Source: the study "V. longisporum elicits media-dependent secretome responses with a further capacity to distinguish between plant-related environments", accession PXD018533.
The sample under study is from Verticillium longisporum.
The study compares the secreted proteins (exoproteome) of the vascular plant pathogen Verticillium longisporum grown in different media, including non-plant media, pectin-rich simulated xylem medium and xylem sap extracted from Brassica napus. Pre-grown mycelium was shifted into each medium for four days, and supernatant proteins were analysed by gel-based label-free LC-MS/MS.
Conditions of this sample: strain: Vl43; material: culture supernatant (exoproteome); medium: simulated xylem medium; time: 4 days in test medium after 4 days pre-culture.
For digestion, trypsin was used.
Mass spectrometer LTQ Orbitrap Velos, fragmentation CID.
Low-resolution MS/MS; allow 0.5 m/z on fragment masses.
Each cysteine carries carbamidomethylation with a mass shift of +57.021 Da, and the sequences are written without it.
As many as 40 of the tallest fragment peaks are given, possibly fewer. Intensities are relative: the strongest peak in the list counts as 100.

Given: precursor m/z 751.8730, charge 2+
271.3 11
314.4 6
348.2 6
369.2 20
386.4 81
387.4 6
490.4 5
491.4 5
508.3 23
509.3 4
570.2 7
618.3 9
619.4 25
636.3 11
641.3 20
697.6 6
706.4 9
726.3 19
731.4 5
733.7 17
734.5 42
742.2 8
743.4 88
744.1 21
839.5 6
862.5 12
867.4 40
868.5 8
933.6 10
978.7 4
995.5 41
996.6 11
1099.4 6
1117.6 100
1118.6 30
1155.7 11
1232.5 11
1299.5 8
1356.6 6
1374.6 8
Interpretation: NRDPSALLQCGSGK
How sure: high, 99%
Competing matches: -
Precursor mass error: +0.5 ppm
Backbone bonds with an ion: 9 of 13
Interpreted peaks: y4 348.2, y5 508.3, y6 636.3, y8 862.5, y9 933.6, y11 1117.6, y12 1232.5, b2 271.3, b3 386.4, b5 570.2, b6 641.3, b8 867.4, b9 995.5, b10 1155.7, b12 1299.5, b13 1356.6, y5-H2O 490.4, y6-H2O 618.3, y6-NH3 619.4, y7-H2O 731.4, y11-H2O 1099.4, b3-NH3 369.2, b9-NH3 978.7, a8 839.5, b3 13C 387.4, y5 13C 509.3, b8 13C 868.5, b9 13C 996.6, y11 13C 1118.6